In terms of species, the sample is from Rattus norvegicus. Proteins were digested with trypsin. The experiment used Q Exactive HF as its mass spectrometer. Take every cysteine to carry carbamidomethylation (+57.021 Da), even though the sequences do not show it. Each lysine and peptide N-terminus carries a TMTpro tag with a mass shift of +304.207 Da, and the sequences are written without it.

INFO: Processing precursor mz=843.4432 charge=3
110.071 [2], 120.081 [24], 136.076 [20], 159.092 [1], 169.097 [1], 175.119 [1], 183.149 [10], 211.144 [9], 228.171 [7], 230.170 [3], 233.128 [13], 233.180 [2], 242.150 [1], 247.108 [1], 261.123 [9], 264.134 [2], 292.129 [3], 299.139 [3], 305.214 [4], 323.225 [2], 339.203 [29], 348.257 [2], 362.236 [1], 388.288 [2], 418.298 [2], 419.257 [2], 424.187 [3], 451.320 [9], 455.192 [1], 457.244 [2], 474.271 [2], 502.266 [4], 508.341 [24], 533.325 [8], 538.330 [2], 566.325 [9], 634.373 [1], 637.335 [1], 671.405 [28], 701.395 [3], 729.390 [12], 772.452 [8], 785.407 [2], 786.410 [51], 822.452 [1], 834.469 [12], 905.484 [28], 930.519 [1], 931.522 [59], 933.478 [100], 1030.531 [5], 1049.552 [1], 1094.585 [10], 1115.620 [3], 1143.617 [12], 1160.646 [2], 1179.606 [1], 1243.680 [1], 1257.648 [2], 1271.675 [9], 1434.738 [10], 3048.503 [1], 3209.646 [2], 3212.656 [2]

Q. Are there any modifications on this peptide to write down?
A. None.

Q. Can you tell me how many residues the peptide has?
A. The peptide has 16 residues.

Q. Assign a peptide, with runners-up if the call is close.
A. GGFYGFPLQYYPYYGK
Probability: 99%
Close rivals: none

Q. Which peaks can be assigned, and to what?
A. imm F (120.081); imm Y (136.076); internal-PL-CO (183.149); internal-PL (211.144); internal-YP-CO (233.128); internal-LQ (242.150); internal-YP (261.123); internal-QY-CO (264.134); internal-QY (292.129); cleaved tag (305.214); internal-PLQ (339.203); b1 (362.236); b2 (419.257); internal-YYP (424.187); y1 (451.320); internal-QYY (455.192); internal-PLQY (502.266); y2 (508.341); a3 (538.330); b3 (566.325); y3 (671.405); a4 (701.395); b4 (729.390); b5 (786.410); y4 (834.469); a6 (905.484); y5 (931.522); b6 (933.478); b7 (1030.531); y6 (1094.585); a8 (1115.620); b8 (1143.617); a9 (1243.680); y7 (1257.648); b9 (1271.675); b10 (1434.738)

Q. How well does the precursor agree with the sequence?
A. Taking 843.4430 as the calculated m/z, the error equals +0.2 ppm.

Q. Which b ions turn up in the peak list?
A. b1, b2, b3, b4, b5, b6, b7, b8, b9 and b10.

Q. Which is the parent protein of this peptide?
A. Sodium/potassium-transporting ATPase subunit beta-1 (Atp1b1, P07340), residues 234 to 249.

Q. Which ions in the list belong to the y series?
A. y1, y2, y3, y4, y5, y6 and y7.